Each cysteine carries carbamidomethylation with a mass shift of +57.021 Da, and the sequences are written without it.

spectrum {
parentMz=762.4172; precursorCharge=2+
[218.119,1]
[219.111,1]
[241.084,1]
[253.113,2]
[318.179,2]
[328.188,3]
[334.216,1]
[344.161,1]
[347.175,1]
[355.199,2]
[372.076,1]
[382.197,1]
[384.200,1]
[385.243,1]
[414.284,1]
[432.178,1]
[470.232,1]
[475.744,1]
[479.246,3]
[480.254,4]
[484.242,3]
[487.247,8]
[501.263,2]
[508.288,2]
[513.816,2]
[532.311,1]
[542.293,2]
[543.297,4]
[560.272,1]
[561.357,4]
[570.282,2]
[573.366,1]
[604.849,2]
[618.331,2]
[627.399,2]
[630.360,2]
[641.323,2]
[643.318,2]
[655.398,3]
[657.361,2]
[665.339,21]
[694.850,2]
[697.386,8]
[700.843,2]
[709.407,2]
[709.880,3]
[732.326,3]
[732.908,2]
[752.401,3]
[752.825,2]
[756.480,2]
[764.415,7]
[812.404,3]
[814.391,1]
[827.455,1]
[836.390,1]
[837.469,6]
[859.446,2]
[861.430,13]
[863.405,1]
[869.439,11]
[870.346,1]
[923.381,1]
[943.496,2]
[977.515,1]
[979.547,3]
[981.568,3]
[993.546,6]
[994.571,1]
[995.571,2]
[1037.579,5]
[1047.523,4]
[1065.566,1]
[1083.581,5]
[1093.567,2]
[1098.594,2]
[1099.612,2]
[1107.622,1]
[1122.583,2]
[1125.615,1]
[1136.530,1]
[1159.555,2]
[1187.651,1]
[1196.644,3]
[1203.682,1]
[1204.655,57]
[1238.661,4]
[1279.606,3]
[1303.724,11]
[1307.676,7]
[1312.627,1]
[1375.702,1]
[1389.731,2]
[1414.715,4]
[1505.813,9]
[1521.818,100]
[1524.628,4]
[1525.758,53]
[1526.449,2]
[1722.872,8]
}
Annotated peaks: 328.188 b3, 470.232 y4-NH3, 487.247 y4, 542.293 y9(2+), 655.398 b5, 697.386 y6, 812.404 y7, 827.455 b7, 869.439 y8, 1037.579 b9, 1065.566 y9-H2O, 1083.581 y9, 1196.644 y10
Proposed peptide: LVDIK(+86.04)GDPIPNEK (prob. 0.40) or something else (prob. 0.60)
Precursor neutral mass: 1522.820 Da

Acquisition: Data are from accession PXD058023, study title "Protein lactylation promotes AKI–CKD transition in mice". This sample is of Mus musculus origin. Recorded for this sample: material: kidney. Enzymatic digestion was performed using trypsin. Source instrument: timsTOF Pro. Multiply charged fragments may be listed at their singly charged m/z, since the data were charge-deconvoluted.